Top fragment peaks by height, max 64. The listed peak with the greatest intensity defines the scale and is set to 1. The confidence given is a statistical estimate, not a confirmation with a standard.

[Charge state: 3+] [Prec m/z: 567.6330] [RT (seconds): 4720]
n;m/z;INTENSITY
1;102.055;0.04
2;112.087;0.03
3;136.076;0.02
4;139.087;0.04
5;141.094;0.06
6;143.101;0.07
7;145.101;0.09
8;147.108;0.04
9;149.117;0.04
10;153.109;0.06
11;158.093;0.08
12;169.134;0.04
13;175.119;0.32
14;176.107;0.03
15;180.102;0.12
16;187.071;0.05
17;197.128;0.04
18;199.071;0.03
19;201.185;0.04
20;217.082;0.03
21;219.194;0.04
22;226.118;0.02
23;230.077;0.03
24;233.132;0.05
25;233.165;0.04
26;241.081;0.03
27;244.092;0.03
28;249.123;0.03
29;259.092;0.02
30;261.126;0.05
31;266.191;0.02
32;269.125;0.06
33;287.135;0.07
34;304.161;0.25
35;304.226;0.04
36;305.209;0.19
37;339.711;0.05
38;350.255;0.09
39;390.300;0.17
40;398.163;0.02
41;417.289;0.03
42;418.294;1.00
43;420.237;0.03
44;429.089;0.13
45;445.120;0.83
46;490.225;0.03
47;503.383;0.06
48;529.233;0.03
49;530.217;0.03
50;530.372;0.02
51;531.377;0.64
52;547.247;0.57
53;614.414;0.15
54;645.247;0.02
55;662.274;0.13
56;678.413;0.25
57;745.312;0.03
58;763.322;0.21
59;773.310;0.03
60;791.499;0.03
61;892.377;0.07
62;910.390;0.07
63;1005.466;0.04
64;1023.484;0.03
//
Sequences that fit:
1. [+304.2054]-IIM[+15.9949]LFTDGGEER	almost certain, 99%
Formula: C67[13C]7H121N18[15N]O24S
Mass error: +0.8 ppm
Bond coverage: 10 of 11
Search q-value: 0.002
Protein: Voltage-dependent calcium channel subunit alpha-2/delta-1 (Cacna2d1, P54290)
Neutral mass: 1699.877 Da
Residues the ladder does not order: G9-E10
Ions assigned:
- 175.119: y1
- 304.161: y2
- 490.225: y4
- 547.247: y5
- 662.274: y6
- 763.322: y7
- 910.390: y8
- 1023.484: y9
- 418.294: b1
- 531.377: b2
- 678.413: b3
- 791.499: b4
- 158.093: y1-NH3
- 287.135: y2-NH3
- 529.233: y5-H2O
- 530.217: y5-NH3
- 645.247: y6-NH3
- 745.312: y7-H2O
- 892.377: y8-H2O
- 1005.466: y9-H2O
- 614.414: b3-CH4SO
- 390.300: a1
- 503.383: a2
- 187.071: int(GE)
- 199.071: int(TD-H2O)
- 217.082: int(TD)
- 230.077: int(DGG)
- 233.132: int(IM[+15.9949]-CO)
- 241.081: int(EE-H2O)
- 244.092: int(GGE)
- 249.123: int(FT)
- 259.092: int(EE)
- 261.126: int(IM[+15.9949])
- 102.055: immonium E
- 112.087: immonium R-NH3
- 305.209: intact tag

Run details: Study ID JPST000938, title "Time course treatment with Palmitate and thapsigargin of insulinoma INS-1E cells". Sample from Rattus rattus. Protein cleavage by trypsin. Fragmentation was carried out by HCD, with LTQ Orbitrap Velos as the instrument.